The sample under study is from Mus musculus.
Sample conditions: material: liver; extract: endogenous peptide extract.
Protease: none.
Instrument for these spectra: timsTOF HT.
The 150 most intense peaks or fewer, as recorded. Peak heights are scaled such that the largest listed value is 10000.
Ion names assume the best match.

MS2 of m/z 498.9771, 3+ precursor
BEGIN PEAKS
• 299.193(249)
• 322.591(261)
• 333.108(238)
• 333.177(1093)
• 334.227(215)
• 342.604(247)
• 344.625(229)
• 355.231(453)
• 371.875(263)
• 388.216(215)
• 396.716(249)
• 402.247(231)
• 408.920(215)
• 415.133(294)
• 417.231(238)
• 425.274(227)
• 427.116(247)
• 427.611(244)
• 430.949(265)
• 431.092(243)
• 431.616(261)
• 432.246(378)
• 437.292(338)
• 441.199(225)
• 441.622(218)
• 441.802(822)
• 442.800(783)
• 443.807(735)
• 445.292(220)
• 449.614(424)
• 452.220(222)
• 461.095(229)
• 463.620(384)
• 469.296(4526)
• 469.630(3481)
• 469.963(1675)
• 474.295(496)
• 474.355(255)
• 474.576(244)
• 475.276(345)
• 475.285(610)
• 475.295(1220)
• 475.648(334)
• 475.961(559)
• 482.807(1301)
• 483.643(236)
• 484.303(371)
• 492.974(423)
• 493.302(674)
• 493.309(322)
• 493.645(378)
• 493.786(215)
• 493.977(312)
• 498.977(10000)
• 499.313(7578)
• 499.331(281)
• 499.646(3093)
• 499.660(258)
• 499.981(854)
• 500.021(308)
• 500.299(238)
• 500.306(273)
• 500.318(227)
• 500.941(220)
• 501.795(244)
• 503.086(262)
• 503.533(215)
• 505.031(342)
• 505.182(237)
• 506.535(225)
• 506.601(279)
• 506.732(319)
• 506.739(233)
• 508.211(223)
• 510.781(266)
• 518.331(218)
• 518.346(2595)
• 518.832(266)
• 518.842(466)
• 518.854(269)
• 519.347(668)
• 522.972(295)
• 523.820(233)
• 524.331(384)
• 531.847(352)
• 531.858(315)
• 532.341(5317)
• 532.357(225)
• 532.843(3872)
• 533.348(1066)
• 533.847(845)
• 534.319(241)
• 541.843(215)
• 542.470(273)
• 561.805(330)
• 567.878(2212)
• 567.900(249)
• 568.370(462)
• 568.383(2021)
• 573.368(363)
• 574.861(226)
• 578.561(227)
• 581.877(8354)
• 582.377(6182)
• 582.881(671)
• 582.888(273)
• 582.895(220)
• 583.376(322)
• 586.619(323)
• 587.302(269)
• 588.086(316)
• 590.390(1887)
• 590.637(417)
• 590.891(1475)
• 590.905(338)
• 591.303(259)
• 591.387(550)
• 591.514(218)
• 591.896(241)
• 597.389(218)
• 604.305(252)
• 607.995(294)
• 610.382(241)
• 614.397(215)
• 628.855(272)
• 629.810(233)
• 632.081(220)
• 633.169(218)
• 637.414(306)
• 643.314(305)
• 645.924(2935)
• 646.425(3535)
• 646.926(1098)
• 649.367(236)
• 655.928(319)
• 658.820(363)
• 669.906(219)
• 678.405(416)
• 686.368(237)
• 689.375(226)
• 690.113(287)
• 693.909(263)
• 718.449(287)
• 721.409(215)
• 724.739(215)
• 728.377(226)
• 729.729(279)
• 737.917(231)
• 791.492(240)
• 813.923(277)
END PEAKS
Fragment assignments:
- 333.18: y3 +KDA
- 432.25: y4 +V
- 669.91: y13^2+
- 482.81: b9^2+
- 532.34: b10^2+ +V
- 581.88: b11^2+ +V
- 645.92: b12^2+ +K
- 610.38: y12-18^2+
- 678.41: b6-17
- 791.49: b7-17
- 445.29: b8-18^2+
- 474.30: b9-17^2+
- 573.37: b11-17^2+
- 637.41: b12-17^2+
- 492.97: precursor-18^3+
- 493.30: precursor-17^3+
- 498.98: precursor^3+
- 493.31: precursor-18^3+ iso1
- 493.65: precursor-18^3+ iso2
- 493.98: precursor-18^3+ iso3
- 499.31: precursor^3+ iso1
- 499.65: precursor^3+ iso2
- 499.98: precursor^3+ iso3
- 532.84: b10^2+ iso1
- 533.35: b10^2+ iso2
- 533.85: b10^2+ iso3
- 582.38: b11^2+ iso1
- 582.88: b11^2+ iso2
- 646.43: b12^2+ iso1
- 646.93: b12^2+ iso2
Proposed peptide: RTLRPALVGVVKDA
Reliability: very likely
Modified residues: none | Molecular formula: C66H119N21O18 | Calculated monoisotopic mass: 1493.9042 Da | Precursor error: +3.5 ppm | Matched intensity: 54% | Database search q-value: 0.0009 | Protein match: GrpE protein homolog 1, mitochondrial (Grpel1, Q99LP6) | Position in protein: 204-217 | Species: Mus musculus | Order not shown by the fragments: T2-G9, D13-A14